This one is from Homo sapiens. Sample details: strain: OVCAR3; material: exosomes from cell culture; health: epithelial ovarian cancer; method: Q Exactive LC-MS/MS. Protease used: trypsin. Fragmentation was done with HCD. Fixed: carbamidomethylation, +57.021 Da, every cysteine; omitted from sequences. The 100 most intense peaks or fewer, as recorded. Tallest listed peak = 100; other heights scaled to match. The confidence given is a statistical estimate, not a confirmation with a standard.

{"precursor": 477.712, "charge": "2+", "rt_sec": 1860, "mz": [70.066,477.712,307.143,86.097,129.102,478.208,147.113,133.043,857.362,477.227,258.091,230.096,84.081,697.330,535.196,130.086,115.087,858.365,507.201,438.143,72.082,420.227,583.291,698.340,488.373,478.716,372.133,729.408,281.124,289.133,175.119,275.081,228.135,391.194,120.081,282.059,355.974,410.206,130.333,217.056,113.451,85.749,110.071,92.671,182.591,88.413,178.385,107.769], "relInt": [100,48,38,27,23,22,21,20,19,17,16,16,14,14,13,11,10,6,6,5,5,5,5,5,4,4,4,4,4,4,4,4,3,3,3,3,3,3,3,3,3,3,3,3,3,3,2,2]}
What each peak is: 147.113 y1; 307.143 y2; 420.227 y3; 583.291 y4; 697.330 y5; 857.362 y6; 258.091 b2; 372.133 b3; 535.196 b4; 129.102 y1-H2O; 130.086 y1-NH3; 289.133 y2-H2O; 230.096 a2; 507.201 a4; 477.712 p^2; 275.081 CN internal; 391.194 NYI internal; 438.143 CNY internal; 70.066 immonium P; 84.081 immonium K-NH3; 86.097 immonium L/I; 133.043 immonium C(cam); 698.340 y5 M+1; 858.365 y6 M+1
Likeliest peptide: PCNYICK
Chance of being right: 99%
Modified residues: only the fixed ones
Formula: C40H63N11O12S2
Calculated monoisotopic mass: 953.4099 Da
Backbone bonds with an ion: 6 of 6
Protein match: Fibrillin-2 (FBN2, P35556)
Protein positions: 2501-2507
Neutral mass: 953.409 Da
Order not shown by the fragments: none